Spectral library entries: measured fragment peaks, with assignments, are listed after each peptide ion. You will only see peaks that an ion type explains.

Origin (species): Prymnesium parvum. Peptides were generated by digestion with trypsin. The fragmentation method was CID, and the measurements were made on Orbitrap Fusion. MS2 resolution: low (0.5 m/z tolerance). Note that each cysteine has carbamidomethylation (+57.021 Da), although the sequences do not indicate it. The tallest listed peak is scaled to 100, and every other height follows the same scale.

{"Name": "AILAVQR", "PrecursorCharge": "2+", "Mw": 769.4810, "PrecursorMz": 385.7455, "m_z": [157.23, 175.18, 185.08, 293.75, 298.25, 303.19, 369.21, 370.19, 376.74, 402.29, 403.21, 468.35, 473.27, 474.28, 586.42, 596.40], "i": [49, 7, 62, 14, 25, 8, 22, 7, 5, 24, 8, 6, 40, 15, 100, 3], "ion": ["a2", "y1", "b2", "y5^2+", "b3", "y2", "b4", "b4 13C", "p-18^2+", "y3", "y3 13C", "b5", "y4", "y4 13C", "y5", "b6"]}
Confidence: 99%

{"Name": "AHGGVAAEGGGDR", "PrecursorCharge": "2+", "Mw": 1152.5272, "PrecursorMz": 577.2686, "m_z": [175.16, 209.16, 248.17, 422.26, 461.18, 542.23, 547.33, 568.30, 945.47], "i": [29, 42, 20, 26, 33, 100, 34, 69, 91], "ion": ["y1", "b2", "b3-18", "b5", "y5", "y12^2+", "b7-17", "p-18^2+", "y11"]}
Confidence: 99%